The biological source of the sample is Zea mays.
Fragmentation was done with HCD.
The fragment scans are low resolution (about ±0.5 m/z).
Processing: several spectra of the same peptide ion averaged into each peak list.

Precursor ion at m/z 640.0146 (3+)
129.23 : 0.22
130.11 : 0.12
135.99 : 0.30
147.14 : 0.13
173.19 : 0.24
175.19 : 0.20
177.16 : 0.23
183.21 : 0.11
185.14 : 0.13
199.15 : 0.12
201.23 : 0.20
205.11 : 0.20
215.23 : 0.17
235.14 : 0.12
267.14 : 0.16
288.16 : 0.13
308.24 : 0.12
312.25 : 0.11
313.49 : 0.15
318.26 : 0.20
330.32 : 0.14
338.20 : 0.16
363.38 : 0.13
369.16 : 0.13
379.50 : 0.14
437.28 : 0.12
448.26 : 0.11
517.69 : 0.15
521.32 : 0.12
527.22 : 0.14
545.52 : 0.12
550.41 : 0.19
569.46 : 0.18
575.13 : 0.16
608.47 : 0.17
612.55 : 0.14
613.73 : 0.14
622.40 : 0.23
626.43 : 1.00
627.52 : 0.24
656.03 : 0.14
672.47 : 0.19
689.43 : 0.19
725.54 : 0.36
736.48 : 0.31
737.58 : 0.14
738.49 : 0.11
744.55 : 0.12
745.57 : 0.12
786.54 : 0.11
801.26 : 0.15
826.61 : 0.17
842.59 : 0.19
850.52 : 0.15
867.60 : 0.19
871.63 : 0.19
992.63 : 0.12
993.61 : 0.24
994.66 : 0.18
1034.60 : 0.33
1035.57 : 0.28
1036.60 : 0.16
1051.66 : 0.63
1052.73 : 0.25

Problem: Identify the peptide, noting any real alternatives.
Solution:
* GFLLVAHEPGATVGGSHIR (very high, 99%)

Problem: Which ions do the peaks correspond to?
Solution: 626.43 [y6] | 1051.66 [y11] | 725.54 [y7] | 1034.60 [y11-NH3] | 1052.73 [y11 13C] | 627.52 [y6 13C] | 177.16 [a2] | 318.26 [b3] | 175.19 [y1] | 205.11 [b2] | 867.60 [b8] | 569.46 [y5] | 826.61 [y8] | 801.26 [y16++] | 363.38 [y7++] | 288.16 [y2] | 744.55 [y15++]

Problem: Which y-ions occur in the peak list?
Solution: y1, y2, y5, y6, y7, y8, y11, y15 and y16.

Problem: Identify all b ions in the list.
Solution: b2, b3 and b8.

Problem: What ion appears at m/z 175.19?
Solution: m/z 175.19 is due to y1, that is, the last residue (R), charge 1+.